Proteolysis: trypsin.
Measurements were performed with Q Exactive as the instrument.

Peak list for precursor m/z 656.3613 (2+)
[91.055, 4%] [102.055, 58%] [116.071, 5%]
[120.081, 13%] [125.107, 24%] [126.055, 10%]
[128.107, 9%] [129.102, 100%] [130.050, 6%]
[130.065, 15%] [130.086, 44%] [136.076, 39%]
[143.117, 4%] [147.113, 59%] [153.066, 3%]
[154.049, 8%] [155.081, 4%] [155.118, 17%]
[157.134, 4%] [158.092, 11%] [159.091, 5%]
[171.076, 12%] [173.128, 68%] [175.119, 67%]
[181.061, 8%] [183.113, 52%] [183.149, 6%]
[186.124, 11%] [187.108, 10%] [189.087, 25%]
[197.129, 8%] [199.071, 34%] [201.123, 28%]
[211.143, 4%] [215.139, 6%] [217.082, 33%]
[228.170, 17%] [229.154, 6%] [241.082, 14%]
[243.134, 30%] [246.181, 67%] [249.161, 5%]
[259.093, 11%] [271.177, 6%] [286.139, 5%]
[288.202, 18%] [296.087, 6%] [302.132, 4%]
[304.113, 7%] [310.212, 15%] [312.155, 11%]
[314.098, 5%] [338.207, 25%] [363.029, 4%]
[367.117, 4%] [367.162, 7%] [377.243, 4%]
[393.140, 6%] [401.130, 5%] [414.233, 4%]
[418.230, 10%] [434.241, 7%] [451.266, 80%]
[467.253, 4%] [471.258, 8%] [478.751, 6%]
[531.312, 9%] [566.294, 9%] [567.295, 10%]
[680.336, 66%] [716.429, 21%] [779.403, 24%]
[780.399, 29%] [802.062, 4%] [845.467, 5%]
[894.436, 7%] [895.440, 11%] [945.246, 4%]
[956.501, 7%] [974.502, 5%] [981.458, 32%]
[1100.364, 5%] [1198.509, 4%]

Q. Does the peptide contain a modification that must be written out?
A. Yes. Modification list: cyclisation to pyroglutamate on the N-terminus.

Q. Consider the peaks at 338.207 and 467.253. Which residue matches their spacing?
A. Subtraction gives 129.046, which matches the residue mass of glutamate (E) (129.043).

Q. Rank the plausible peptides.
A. (pyro)-QLIEEGKLGDVK [firm]

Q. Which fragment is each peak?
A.
mz,ion
102.055,imm E
129.102,y1-H2O
130.086,y1-NH3
147.113,y1
197.129,a2
228.170,y2-H2O
229.154,y2-NH3
246.181,y2
286.139,internal-LGD
310.212,a3
338.207,b3
414.233,y8-H2O++
418.230,y4
467.253,b4
478.751,y9-H2O++
531.312,y5
716.429,y7
845.467,y8
956.501,y9-H2O
974.502,y9
Probable co-eluting peptide: LSESDVNDYLR, 2+, precursor 655.82. Ions: y1 175.119, b2 201.123, y2 288.202, y3 451.266, y4 566.294, y5 680.336, y6 779.403, y7 894.436, y8 981.458